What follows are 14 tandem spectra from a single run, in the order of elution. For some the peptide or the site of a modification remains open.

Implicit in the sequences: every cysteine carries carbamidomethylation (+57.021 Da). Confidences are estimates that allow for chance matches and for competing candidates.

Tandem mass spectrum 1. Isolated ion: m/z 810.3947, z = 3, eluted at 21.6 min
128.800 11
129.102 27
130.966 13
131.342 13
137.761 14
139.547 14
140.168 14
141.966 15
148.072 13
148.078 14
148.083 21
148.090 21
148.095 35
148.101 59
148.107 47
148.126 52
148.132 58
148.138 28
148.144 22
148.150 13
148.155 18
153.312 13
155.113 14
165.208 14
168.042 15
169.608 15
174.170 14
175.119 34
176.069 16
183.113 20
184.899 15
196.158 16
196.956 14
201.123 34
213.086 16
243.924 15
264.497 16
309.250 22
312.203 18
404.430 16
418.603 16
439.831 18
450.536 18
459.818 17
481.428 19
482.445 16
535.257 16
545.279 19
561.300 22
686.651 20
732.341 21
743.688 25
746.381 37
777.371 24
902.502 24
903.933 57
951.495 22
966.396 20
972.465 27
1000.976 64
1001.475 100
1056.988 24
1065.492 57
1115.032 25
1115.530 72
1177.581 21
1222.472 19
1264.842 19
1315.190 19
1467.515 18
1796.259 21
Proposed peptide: VTVEGHADERGTPEYNISLGER
Confidence: 90%
Other possibilities: none close
Peak annotations:
y1: 175.119
b2-H2O: 183.113
b2: 201.123
y5: 561.300
y20³⁺: 743.688
y13²⁺: 746.381
y21³⁺: 777.371
y16²⁺: 903.933
y8: 951.495
y17²⁺: 972.465
y18²⁺: 1000.976
y18²⁺ 13C: 1001.475
y19-NH3²⁺: 1056.988
y19²⁺: 1065.492
y20²⁺: 1115.032
y10: 1177.581

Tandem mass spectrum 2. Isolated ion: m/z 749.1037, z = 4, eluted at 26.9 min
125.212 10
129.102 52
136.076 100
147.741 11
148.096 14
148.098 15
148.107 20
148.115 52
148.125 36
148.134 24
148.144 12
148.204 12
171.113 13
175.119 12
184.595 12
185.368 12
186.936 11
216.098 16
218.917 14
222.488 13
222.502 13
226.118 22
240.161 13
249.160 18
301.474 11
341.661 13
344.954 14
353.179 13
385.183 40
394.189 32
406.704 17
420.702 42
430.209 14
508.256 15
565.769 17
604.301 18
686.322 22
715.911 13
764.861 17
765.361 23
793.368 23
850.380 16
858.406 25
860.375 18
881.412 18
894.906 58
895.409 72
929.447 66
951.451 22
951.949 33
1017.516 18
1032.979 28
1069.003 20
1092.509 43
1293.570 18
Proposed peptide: RSLQEM[Oxidation]PAWREEYEEALHDGVEFR
Confidence: 90%
Other possibilities: none close
Peak annotations:
imm Y: 136.076
y1: 175.119
y3²⁺: 226.118
b7-H2O²⁺: 420.702
y7²⁺: 430.209
b12²⁺: 765.361
b7: 858.406
b8: 929.447
y16²⁺: 1032.979

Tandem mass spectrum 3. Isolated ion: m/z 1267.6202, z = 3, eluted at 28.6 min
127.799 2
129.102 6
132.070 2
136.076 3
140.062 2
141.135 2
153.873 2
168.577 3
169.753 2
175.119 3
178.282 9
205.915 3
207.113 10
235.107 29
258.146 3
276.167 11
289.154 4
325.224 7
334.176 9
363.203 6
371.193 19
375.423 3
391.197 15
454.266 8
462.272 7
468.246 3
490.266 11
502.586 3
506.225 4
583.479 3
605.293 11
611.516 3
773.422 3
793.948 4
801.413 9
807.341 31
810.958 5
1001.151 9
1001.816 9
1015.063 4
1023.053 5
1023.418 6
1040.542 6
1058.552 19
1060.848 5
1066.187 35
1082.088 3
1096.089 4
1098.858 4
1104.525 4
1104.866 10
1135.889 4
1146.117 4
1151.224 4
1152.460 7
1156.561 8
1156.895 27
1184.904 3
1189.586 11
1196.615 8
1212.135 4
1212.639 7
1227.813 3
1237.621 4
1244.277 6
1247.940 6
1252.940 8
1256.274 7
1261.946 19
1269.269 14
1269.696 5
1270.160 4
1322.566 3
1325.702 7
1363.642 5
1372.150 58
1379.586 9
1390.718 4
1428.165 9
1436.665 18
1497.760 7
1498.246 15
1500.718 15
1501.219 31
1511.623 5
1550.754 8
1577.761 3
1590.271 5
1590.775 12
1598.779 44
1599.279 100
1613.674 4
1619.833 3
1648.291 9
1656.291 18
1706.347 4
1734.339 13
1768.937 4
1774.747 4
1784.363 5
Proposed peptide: AYVGVDPVKEPIPVRPTAHYTMGGIETDQNCETR
Confidence: 99%
Other possibilities: none close
Peak annotations:
imm Y: 136.076
y1: 175.119
a2: 207.113
b2: 235.107
internal-KE: 258.146
y2: 276.167
internal-PVK: 325.224
b3: 334.176
a4: 363.203
internal-VGVD: 371.193
b4: 391.197
internal-PVKE: 454.266
a5: 462.272
b5: 490.266
b6: 605.293
a8: 773.422
b8: 801.413
y6: 807.341
b15²⁺: 810.958
y8: 1023.418
b10-H2O: 1040.542
b10: 1058.552
b21²⁺: 1146.117
y9: 1152.460
y31³⁺: 1156.561
y31³⁺ 13C: 1156.895
y32³⁺: 1189.586
prec-NH3³⁺: 1261.946
y11: 1322.566
y24-NH3²⁺: 1363.642
y24²⁺: 1372.150
y12: 1379.586
y25-NH3²⁺: 1428.165
y25²⁺: 1436.665
b28²⁺: 1497.760
y26²⁺: 1500.718
y26²⁺ 13C: 1501.219
y28-NH3²⁺: 1590.271
y28-NH3²⁺ 13C: 1590.775
y28²⁺: 1598.779
y28²⁺ 13C: 1599.279
y29²⁺: 1656.291
y31²⁺: 1734.339
y15: 1774.747

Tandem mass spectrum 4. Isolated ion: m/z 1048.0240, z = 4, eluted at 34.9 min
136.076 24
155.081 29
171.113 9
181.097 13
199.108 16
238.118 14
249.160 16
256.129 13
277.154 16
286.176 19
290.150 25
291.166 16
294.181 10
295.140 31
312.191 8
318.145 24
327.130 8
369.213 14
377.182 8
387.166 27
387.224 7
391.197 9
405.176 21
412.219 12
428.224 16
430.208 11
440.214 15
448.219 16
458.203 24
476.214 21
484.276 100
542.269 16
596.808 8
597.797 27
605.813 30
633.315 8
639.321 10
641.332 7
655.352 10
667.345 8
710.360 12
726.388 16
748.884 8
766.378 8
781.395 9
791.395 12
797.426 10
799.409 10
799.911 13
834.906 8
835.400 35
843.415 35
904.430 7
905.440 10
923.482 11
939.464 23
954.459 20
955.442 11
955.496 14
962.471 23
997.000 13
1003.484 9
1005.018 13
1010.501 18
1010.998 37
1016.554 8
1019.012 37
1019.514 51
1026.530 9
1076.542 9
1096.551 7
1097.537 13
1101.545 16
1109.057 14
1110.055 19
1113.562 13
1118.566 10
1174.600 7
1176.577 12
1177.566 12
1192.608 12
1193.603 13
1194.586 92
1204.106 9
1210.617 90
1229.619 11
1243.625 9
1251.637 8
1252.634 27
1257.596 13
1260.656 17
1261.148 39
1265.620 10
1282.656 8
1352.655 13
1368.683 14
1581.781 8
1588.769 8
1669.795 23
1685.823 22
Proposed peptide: no confident match

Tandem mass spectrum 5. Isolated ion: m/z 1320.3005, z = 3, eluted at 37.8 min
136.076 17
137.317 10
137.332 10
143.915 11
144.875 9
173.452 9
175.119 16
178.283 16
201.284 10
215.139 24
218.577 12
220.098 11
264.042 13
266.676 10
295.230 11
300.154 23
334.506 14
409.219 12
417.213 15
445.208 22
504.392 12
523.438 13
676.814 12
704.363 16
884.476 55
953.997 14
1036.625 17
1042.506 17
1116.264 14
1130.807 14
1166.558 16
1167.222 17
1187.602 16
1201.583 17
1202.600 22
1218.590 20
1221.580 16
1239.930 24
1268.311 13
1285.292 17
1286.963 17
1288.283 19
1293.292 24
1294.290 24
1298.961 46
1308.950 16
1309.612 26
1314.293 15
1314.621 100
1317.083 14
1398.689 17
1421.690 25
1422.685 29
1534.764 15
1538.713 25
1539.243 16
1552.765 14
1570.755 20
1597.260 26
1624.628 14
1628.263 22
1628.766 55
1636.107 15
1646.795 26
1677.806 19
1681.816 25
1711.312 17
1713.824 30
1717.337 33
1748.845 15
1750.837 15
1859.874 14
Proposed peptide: ELGYAAVDDETTQQTM[Oxidation]RELKELGYTSEPHAAVAYR
Confidence: 90%
Other possibilities: none close
Peak annotations:
imm Y: 136.076
y1: 175.119
a2: 215.139
b3: 300.154
y3: 409.219
b4-H2O: 445.208
b7: 704.363
y8: 884.476
y11: 1201.583
prec-CH4SO³⁺: 1298.961
prec-H2O³⁺: 1314.293
prec-NH3³⁺: 1314.621
y13: 1421.690
y13 13C: 1422.685
y14: 1534.764
y27²⁺: 1570.755
y28²⁺: 1628.263
y28²⁺ 13C: 1628.766
y15-NH3: 1646.795
y29²⁺: 1677.806
y31²⁺: 1748.845

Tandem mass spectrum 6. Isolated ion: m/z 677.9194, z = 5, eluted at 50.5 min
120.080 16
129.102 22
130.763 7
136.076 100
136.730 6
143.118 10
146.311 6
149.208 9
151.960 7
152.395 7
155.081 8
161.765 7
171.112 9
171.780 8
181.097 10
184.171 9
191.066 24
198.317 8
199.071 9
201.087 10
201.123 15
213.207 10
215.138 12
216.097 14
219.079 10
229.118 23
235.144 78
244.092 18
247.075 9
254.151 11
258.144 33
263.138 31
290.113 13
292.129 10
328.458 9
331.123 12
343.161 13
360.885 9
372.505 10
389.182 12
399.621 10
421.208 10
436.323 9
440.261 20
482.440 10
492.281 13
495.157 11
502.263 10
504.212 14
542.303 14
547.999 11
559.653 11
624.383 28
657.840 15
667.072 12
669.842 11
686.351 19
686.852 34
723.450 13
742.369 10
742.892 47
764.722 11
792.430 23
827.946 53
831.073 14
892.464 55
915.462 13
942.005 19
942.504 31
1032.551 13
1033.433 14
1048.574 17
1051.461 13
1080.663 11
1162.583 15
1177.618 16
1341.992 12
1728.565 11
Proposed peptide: VYSGLMDMM[Oxidation]TDNEVEAVIGHEMGHVALGHVK
Confidence: 30%
Other possibilities: VYSGLMDM[Oxidation]MTDNEVEAVIGHEMGHVALGHVK (confidence 30%); VYSGLM[Oxidation]DMMTDNEVEAVIGHEMGHVALGHVK (confidence 25%)
The fragments leave the site open.
Peak annotations for the first candidate:
y1-H2O: 129.102
imm Y: 136.076
internal-GL-CO: 143.118
internal-GL: 171.112
internal-EA: 201.087
internal-EV-CO: 201.123
internal-NE-CO: 216.097
internal-MD-CO: 219.079
internal-EV: 229.118
a2: 235.144
internal-NE: 244.092
internal-MD: 247.075
internal-SGL: 258.144
b2: 263.138
internal-TDN: 331.123
internal-NEV: 343.161
b4-H2O: 389.182
internal-YSGL: 421.208
y4: 440.261
internal-DMM[Oxidation]T: 495.157
b5-H2O: 502.263
y6: 624.383
y12²⁺: 657.840
y13²⁺: 686.351
y7: 723.450
y14²⁺: 742.892
y15²⁺: 792.430
y16²⁺: 827.946
y17²⁺: 892.464
y18²⁺: 942.005
y18²⁺ 13C: 942.504
y10: 1048.574
y22-H2O²⁺: 1162.583
y11: 1177.618

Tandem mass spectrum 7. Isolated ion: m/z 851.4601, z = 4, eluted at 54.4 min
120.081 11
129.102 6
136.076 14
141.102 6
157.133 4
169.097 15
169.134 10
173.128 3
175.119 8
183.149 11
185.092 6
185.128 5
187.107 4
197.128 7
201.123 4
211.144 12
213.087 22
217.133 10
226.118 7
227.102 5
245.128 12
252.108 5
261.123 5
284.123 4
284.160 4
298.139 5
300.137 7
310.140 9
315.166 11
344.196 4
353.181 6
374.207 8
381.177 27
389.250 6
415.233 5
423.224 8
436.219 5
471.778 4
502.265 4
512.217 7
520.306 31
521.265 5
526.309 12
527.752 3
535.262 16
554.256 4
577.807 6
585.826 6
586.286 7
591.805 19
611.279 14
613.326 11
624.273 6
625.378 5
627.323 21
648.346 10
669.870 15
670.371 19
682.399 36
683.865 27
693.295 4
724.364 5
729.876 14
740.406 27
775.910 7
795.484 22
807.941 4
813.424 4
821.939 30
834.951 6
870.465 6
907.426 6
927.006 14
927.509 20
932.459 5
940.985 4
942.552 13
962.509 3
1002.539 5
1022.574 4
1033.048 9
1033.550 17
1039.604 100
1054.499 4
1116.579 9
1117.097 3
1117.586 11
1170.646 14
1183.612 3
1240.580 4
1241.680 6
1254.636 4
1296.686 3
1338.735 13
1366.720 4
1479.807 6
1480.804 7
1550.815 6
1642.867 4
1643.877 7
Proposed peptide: LAPEHNQIVNHLIYPIPDPAMPFLGVHLTR
Confidence: 99%
Other possibilities: none close
Peak annotations:
imm F: 120.081
imm Y: 136.076
internal-AP-CO: 141.102
a2: 157.133
internal-AP: 169.097
y1: 175.119
internal-PI-CO: 183.149
internal-PD-CO: 185.092
b2: 185.128
internal-PI: 211.144
internal-PD: 213.087
internal-PF-CO: 217.133
internal-PE: 227.102
internal-PF: 245.128
internal-HN: 252.108
internal-YP: 261.123
internal-DPA: 284.123
internal-APE: 298.139
internal-PAM: 300.137
internal-PDP: 310.140
internal-IYP: 374.207
internal-PDPA: 381.177
y3: 389.250
internal-PFLG: 415.233
internal-PIPD: 423.224
y8²⁺: 471.778
internal-PDPAM: 512.217
y9²⁺: 520.306
y4: 526.309
y10²⁺: 585.826
y5: 625.378
b11²⁺: 627.323
y12²⁺: 669.870
y12²⁺ 13C: 670.371
y6: 682.399
b12²⁺: 683.865
b13²⁺: 740.406
y14²⁺: 775.910
y7: 795.484
b14-NH3²⁺: 813.424
b14²⁺: 821.939
b15²⁺: 870.465
b16²⁺: 927.006
b16²⁺ 13C: 927.509
y8: 942.552
y17²⁺: 962.509
b9: 1002.539
y9-NH3: 1022.574
b18²⁺: 1033.048
b18²⁺ 13C: 1033.550
y9: 1039.604
b10: 1116.579
b20²⁺: 1117.097
b10 13C: 1117.586
y10: 1170.646
y11: 1241.680
y12: 1338.735
b12: 1366.720
b13: 1479.807
b13 13C: 1480.804
y14: 1550.815
b14: 1642.867
b14 13C: 1643.877

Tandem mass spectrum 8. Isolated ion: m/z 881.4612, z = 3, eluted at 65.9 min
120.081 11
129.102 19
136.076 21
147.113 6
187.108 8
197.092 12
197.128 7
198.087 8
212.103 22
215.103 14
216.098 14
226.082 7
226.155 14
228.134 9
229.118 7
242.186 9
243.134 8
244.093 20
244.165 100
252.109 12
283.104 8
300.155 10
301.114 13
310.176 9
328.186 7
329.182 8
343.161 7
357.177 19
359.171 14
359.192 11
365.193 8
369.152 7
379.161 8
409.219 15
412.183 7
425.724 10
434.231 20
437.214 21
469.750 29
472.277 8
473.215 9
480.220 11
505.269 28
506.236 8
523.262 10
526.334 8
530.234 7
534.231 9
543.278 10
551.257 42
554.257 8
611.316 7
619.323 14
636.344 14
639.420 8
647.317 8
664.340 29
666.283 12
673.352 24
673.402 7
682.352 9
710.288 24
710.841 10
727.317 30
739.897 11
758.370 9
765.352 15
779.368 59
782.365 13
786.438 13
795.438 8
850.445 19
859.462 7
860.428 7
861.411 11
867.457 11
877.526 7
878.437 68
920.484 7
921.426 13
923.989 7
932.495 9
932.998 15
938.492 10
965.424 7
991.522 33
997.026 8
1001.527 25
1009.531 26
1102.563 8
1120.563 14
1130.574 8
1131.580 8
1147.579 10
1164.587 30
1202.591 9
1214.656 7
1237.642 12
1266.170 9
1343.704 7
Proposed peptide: EVPPGPFTIADLQLSGSGSDLDVSIK
Confidence: 60%
Other possibilities: none close
Peak annotations:
imm F: 120.081
y1-H2O: 129.102
y1: 147.113
b2: 229.118
y2-H2O: 242.186
b9-H2O: 920.484
b9: 938.492
b10-H2O: 991.522
b10: 1009.531
b12: 1237.642

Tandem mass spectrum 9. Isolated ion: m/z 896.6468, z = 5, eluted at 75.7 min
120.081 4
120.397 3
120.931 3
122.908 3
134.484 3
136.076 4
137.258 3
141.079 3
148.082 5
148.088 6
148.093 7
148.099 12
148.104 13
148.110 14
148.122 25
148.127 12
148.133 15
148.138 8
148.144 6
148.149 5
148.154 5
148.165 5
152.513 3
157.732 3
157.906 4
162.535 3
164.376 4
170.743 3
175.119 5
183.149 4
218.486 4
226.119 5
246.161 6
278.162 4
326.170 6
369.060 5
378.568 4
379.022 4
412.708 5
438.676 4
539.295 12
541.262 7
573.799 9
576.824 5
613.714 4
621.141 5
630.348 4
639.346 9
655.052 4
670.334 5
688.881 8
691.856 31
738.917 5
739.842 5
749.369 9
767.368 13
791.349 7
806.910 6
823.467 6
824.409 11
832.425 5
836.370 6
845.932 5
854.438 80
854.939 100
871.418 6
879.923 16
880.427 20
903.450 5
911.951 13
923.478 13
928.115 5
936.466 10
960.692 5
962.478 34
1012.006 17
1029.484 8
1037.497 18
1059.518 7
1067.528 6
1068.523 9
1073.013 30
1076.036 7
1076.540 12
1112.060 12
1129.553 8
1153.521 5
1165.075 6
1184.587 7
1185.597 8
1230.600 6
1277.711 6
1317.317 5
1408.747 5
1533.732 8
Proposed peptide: RPLGDMPGVFNPHDPQLSDALAQVTDPIDIVFCCLGTTRR
Confidence: 90%
Other possibilities: none close
Peak annotations:
imm F: 120.081
y1: 175.119
internal-PQ: 226.119
internal-DPI: 326.170
b8²⁺: 412.708
b5: 539.295
internal-PQLSD: 541.262
b6: 670.334
y11²⁺: 691.856
y12²⁺: 749.369
b14²⁺: 767.368
b8: 824.409
y14-NH3²⁺: 845.932
y14²⁺: 854.438
y14²⁺ 13C: 854.939
b16-NH3²⁺: 871.418
b16²⁺: 879.923
b16²⁺ 13C: 880.427
y15²⁺: 911.951
b9: 923.478
b17²⁺: 936.466
y16²⁺: 962.478
y17²⁺: 1012.006
b19²⁺: 1037.497
y18-NH3²⁺: 1067.528
b20²⁺: 1073.013
y18²⁺: 1076.036
y18²⁺ 13C: 1076.540
b21²⁺: 1129.553
y9-NH3: 1153.521
b22²⁺: 1165.075
b11: 1184.587
b11 13C: 1185.597
b14: 1533.732

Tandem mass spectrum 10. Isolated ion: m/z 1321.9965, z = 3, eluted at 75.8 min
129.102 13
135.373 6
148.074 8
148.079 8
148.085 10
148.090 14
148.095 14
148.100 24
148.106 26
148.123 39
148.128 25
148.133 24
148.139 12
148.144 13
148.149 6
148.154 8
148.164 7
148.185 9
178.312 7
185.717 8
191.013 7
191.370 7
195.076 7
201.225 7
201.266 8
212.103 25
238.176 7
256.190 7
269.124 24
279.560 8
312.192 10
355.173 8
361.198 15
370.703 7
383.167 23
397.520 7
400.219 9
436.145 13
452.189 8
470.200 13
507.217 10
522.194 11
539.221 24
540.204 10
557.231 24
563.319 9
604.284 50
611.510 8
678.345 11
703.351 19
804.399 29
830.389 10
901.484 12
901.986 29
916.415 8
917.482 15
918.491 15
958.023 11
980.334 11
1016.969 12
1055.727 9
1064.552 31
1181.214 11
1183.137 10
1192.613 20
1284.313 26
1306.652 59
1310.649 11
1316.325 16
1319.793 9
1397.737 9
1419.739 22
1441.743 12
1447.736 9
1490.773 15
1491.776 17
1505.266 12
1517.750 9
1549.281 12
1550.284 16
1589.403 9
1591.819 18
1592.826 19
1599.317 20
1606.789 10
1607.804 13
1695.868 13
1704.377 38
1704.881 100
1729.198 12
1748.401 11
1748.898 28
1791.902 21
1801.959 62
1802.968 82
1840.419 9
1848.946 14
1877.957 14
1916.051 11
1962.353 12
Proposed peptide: NPGNSSPITSESNTVDGKYTLPLTAINQFLTVGGEWR
Confidence: 99%
Other possibilities: none close
Peak annotations:
b2-NH3: 195.076
b2: 212.103
b3: 269.124
internal-PIT: 312.192
a4: 355.173
y2: 361.198
b4: 383.167
internal-VDGK: 400.219
b5-H2O: 452.189
b5: 470.200
b6-H2O: 539.221
b6-NH3: 540.204
b6: 557.231
y5: 604.284
y6: 703.351
y7: 804.399
y16²⁺: 901.484
y8: 917.482
y8 13C: 918.491
y17²⁺: 958.023
y9: 1064.552
y10: 1192.613
y11: 1306.652
prec-NH3³⁺: 1316.325
y12: 1419.739
y13: 1490.773
y13 13C: 1491.776
y27²⁺: 1505.266
y14: 1591.819
y14 13C: 1592.826
y29²⁺: 1599.317
y31-NH3²⁺: 1695.868
y31²⁺: 1704.377
y31²⁺ 13C: 1704.881
y16: 1801.959
y16 13C: 1802.968

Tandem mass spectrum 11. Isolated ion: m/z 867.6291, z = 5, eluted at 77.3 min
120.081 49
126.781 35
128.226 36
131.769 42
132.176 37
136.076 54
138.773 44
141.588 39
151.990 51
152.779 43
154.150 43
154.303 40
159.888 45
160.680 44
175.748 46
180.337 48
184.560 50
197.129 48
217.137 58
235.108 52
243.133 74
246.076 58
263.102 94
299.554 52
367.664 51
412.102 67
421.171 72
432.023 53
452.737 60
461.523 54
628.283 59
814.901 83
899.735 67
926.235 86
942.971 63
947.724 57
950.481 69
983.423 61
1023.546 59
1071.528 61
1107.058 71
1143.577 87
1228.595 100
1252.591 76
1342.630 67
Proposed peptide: FDGTPWSTDKDGIIMCLLAAEITAVTGKNPQEHYNELAK
Confidence: 60%
Other possibilities: none close
Peak annotations:
imm F: 120.081
imm Y: 136.076
a2: 235.108
b2: 263.102
b4: 421.171
y14²⁺: 814.901
y17²⁺: 950.481
y19²⁺: 1071.528
y20²⁺: 1107.058
y10: 1228.595
y11: 1342.630

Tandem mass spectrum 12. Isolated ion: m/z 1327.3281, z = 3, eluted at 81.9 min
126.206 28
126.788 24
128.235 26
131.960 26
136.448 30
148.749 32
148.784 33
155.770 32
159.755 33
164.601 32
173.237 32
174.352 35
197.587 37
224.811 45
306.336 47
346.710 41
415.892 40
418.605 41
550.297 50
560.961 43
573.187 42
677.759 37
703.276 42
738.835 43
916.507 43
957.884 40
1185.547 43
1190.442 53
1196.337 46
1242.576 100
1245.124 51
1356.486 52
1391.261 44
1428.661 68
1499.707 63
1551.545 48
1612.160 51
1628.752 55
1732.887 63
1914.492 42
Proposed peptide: IDIDQEKAQALGVSINDINTTLGAAWGGSYVNDFIDR
Confidence: 60%
Other possibilities: none close
Peak annotations:
y4: 550.297
y10: 1185.547
y11: 1242.576
y12: 1428.661
y13: 1499.707

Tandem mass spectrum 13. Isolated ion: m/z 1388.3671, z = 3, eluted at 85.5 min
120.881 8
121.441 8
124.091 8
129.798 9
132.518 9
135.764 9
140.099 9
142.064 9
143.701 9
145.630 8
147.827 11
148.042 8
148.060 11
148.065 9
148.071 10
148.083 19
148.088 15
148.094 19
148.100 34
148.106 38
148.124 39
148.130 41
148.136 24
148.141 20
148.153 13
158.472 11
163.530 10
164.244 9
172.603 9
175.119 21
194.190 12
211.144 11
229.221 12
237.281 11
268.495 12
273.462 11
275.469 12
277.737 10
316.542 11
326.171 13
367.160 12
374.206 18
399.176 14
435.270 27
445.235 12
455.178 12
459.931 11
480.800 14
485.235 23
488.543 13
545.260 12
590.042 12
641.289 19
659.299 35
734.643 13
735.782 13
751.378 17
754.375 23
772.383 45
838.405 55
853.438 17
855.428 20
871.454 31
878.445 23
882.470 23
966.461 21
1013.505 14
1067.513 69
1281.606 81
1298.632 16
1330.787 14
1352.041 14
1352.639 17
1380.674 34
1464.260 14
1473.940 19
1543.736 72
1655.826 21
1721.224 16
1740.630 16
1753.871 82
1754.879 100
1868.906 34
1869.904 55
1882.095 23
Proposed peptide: SNVTEGALVQNGQATALATVQQLDPIYVDVTQSSNDFLR
Confidence: 90%
Other possibilities: none close
Peak annotations:
y1: 175.119
internal-LDP: 326.171
internal-PIY: 374.206
y3: 435.270
internal-QQLD: 485.235
b7-H2O: 641.289
b7: 659.299
y6: 751.378
b8-H2O: 754.375
b8: 772.383
y7: 838.405
b9-H2O: 853.438
b9: 871.454
y8: 966.461
y9: 1067.513
y11: 1281.606
b13: 1298.632
b14-NH3: 1352.639
y12: 1380.674
y13: 1543.736
y15: 1753.871
y15 13C: 1754.879
y16: 1868.906
y16 13C: 1869.904

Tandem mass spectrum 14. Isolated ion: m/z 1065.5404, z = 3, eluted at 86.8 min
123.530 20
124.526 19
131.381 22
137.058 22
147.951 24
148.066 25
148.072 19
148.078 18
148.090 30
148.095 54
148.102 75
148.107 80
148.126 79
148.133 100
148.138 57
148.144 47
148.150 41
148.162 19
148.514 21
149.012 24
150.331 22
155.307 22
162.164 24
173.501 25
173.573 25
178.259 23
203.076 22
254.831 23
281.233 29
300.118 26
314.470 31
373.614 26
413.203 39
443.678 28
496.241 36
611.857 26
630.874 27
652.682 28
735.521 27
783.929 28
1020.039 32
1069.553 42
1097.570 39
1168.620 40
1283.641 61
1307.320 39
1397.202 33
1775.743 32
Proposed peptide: AVVEGLEGSLNVPVSETVMWTNNITYMLK
Confidence: 60%
Other possibilities: none close
Peak annotations:
b11: 1069.553
y9: 1097.570
b12: 1168.620
y10: 1283.641

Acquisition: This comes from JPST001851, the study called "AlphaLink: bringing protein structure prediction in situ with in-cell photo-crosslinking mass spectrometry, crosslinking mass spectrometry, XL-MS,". Source species: Escherichia coli. Escherichia coli K12 cells were grown with the photo-reactive amino acid photo-leucine and UV crosslinked in vivo; the membrane fraction was digested and crosslinked peptides enriched by strong cation exchange and size-exclusion chromatography. The crosslinks serve as distance restraints for AlphaLink, a modified AlphaFold2 that integrates experimental contacts into structure prediction. Sample details: run type: fraction series; strain: K12; material: cells; treatment: photo-leucine labelling and in-cell UV crosslinking; dose: 0.75 mM photo-leucine; time: 22 h growth; medium: M9 minimal medium with 0.2% glucose; extract: membrane fraction, crosslinked peptides enriched by SCX and SEC; fraction: SCX20_SEC6. Cleaved with trypsin. Data acquired on Orbitrap Fusion Lumos.